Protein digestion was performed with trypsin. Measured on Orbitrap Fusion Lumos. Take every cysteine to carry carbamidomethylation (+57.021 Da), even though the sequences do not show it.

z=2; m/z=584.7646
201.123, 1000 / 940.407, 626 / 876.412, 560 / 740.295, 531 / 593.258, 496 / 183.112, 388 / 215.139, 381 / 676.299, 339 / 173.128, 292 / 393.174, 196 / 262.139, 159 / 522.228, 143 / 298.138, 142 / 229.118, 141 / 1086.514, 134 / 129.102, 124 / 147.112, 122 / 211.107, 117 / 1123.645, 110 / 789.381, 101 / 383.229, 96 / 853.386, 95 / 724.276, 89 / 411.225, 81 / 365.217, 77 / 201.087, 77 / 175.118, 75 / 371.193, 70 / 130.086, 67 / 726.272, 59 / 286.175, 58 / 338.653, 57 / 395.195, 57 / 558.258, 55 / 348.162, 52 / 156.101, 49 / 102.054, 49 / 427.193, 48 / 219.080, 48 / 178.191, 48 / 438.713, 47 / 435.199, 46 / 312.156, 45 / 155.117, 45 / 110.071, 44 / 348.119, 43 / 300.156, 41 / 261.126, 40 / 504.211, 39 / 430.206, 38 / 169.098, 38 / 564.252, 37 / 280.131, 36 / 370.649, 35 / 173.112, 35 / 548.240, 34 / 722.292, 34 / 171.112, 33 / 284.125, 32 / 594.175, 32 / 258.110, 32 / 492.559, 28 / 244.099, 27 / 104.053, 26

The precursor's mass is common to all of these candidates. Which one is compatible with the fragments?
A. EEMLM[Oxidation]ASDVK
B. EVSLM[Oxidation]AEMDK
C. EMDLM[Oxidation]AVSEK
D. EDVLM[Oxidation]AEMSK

B
Matched b and y ion counts: 1 for A, 11 for B, 1 for C and 1 for D.

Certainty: high
Peak identities:
m/z 147.112: y1
m/z 262.139: y2
m/z 393.174: y3
m/z 522.228: y4
m/z 593.258: y5
m/z 740.295: y6
m/z 370.649: y6(2+)
m/z 853.386: y7
m/z 427.193: y7(2+)
m/z 940.407: y8
m/z 229.118: b2
m/z 129.102: y1-18
m/z 130.086: y1-17
m/z 504.211: y4-18
m/z 676.299: y6-64
m/z 722.292: y6-18
m/z 338.653: y6-64(2+)
m/z 789.381: y7-64
m/z 395.195: y7-64(2+)
m/z 876.412: y8-64
m/z 211.107: b2-18
m/z 298.138: b3-18
m/z 411.225: b4-18
m/z 558.258: b5-18
m/z 102.054: a1
m/z 201.123: a2
m/z 201.087: int. AE
m/z 219.080: int. M[Oxidation]A
m/z 261.126: int. LM[Oxidation]
m/z 348.119: int. M[Oxidation]AE
m/z 104.053: Imm-M